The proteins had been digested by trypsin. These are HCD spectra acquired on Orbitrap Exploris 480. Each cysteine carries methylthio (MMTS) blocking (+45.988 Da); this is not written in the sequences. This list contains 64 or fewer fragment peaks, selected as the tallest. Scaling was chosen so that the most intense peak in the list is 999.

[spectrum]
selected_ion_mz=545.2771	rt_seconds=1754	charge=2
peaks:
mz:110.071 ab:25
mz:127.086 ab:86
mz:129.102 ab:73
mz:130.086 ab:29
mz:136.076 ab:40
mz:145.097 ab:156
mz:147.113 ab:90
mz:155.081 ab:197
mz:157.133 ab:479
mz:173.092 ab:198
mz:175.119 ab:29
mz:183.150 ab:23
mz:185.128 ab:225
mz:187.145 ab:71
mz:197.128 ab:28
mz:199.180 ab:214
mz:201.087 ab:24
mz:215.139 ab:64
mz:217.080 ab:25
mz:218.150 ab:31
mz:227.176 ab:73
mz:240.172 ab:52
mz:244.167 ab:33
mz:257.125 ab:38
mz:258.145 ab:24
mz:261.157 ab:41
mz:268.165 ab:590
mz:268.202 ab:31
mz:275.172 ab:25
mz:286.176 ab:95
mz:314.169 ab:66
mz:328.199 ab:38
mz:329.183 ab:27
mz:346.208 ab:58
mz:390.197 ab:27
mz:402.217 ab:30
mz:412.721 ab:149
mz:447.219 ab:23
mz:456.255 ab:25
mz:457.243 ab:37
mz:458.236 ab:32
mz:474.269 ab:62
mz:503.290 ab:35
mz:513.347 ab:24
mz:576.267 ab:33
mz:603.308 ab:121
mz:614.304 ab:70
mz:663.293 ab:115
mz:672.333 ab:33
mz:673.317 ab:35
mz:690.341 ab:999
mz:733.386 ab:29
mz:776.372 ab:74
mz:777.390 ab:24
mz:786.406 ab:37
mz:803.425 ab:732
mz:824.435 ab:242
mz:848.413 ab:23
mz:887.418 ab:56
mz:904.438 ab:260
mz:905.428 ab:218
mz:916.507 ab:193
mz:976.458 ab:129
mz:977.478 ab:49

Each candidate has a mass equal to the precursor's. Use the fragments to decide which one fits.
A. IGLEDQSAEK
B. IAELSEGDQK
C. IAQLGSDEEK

Answer: B

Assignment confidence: 99%
What each peak is: 129.102 y1-H2O+ | 130.086 y1-NH3+ | 147.113 y1+ | 157.133 a2+ | 185.128 b2+ | 258.145 y2-NH3+ | 275.172 y2+ | 286.176 a3+ | 314.169 b3+ | 390.197 y3+ | 447.219 y4+ | 576.267 y5+ | 663.293 y6+ | 776.372 y7+ | 887.418 y8-H2O+ | 905.428 y8+ | 976.458 y9+